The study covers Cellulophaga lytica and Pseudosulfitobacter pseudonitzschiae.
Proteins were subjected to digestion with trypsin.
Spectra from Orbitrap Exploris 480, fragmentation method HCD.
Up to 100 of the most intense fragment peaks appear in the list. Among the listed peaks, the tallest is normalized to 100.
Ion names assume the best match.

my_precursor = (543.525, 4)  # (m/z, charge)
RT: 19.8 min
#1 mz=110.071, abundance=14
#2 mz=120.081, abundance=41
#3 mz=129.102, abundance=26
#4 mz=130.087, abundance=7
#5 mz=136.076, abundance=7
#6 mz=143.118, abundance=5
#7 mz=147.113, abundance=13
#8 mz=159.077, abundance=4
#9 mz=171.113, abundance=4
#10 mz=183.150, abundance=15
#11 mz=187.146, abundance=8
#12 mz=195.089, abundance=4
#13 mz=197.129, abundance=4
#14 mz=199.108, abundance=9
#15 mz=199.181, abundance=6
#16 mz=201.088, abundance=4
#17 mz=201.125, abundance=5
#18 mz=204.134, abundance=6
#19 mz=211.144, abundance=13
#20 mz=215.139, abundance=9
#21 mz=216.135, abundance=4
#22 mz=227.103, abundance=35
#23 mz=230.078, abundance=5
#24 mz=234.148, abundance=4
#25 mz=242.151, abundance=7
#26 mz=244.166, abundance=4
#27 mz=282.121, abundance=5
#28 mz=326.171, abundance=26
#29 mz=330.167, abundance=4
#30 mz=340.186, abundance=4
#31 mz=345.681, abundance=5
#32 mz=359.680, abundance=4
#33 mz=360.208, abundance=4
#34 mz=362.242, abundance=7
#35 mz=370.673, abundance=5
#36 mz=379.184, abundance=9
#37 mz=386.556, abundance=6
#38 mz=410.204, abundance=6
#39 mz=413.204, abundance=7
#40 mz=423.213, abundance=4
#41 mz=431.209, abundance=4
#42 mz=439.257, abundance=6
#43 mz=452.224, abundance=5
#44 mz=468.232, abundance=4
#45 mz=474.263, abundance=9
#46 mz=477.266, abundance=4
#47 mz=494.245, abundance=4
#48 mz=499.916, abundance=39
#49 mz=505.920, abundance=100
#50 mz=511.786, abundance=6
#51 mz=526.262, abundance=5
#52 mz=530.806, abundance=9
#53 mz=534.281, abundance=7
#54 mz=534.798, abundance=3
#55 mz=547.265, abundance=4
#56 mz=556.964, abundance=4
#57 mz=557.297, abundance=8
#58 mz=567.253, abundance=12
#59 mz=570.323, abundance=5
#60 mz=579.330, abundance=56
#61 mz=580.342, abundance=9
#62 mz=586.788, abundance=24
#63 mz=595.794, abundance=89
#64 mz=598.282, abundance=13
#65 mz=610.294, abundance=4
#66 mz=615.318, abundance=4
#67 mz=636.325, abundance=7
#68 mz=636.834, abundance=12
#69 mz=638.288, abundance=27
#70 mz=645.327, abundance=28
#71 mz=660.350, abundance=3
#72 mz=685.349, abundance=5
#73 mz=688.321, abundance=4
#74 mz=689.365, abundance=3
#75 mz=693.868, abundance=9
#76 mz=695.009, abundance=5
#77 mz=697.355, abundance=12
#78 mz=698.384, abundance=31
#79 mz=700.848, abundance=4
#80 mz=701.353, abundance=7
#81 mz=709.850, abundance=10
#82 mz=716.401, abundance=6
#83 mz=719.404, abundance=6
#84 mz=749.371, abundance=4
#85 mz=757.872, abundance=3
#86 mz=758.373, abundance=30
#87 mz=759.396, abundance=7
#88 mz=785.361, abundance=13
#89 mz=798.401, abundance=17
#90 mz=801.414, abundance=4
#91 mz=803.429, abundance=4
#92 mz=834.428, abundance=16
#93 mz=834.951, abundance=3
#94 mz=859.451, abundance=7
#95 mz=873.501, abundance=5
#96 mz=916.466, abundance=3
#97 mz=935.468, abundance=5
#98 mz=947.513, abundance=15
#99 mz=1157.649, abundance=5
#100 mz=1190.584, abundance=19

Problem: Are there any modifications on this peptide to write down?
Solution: No modification to report.

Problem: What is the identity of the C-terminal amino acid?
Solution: Lysine, symbol K.

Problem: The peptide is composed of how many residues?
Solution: The peptide is 20 residues long.

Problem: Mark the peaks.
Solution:
mz,ion
147.11,y1 +K
362.24,y3 +SK
477.27,y4 +D
719.40,y6 +NK
360.21,y6^2+
834.43,y7 +D
947.51,y8 +I
474.26,y8^2+
530.81,y9^2+ +L
1157.65,y10 +P
579.33,y10^2+
386.56,y10^3+
636.83,y11^2+ +D
693.87,y12^2+ +N
159.08,b2 +AS
452.22,b5 +GHV
567.25,b6 +D
638.29,b7 +A
785.36,b8 +F
129.10,y1-18
130.09,y1-17
570.32,y10-18^2+
685.35,y12-17^2+
610.29,a7
282.12,int. SGH
326.17,int. DPL
110.07,immonium H
120.08,immonium F

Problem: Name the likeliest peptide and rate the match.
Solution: ASGHVDAFNDPLIDNKDSKK, probability 0.99
Likely also present: IPEVPGTHTVSYNSK, charge 3, m/z 543.62; its peaks: b2 211.14, b3 340.19, b4 439.26, y5 598.28, y6 697.36, y7 798.40, y11 1190.58